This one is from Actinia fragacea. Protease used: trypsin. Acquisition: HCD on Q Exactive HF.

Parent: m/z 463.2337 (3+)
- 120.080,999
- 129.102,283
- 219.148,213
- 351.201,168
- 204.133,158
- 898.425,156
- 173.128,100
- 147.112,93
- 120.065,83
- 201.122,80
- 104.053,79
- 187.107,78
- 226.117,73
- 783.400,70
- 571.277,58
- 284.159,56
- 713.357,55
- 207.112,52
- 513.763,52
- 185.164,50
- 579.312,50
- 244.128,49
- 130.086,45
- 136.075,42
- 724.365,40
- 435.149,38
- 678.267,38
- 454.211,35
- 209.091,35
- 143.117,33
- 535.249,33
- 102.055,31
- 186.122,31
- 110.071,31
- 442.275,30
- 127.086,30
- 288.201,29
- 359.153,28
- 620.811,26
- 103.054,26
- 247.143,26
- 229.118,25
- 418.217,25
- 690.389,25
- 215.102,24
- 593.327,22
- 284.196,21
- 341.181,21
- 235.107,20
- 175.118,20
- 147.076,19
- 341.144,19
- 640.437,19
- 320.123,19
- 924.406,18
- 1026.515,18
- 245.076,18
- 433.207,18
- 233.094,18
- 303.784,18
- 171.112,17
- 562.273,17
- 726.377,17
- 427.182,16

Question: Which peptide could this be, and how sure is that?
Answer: FVDKDGFDIFGK
Posterior probability: 99%

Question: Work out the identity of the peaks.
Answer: imm. F = 120.080, y1-H2O = 129.102, y1-NH3 = 130.086, y1 = 147.112, y2-H2O = 186.122, y2-NH3 = 187.107, int. DI-CO = 201.122, y2 = 204.133, int. VD = 215.102, a2 = 219.148, int. DI = 229.118, int. DK = 244.128, b2 = 247.143, int. DGF = 320.123, y3 = 351.201, int. DKD = 359.153, int. GFDI = 433.207, int. DGFD = 435.149, y9++ = 513.763, y10-H2O++ = 562.273, y10++ = 571.277, y5 = 579.312, y11++ = 620.811, y6 = 726.377, y7 = 783.400, y8 = 898.425, b8 = 924.406, y9 = 1026.515

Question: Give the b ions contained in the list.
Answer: b2 and b8.

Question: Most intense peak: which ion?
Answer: What appears at m/z 120.080 is imm. F, namely the immonium ion of phenylalanine.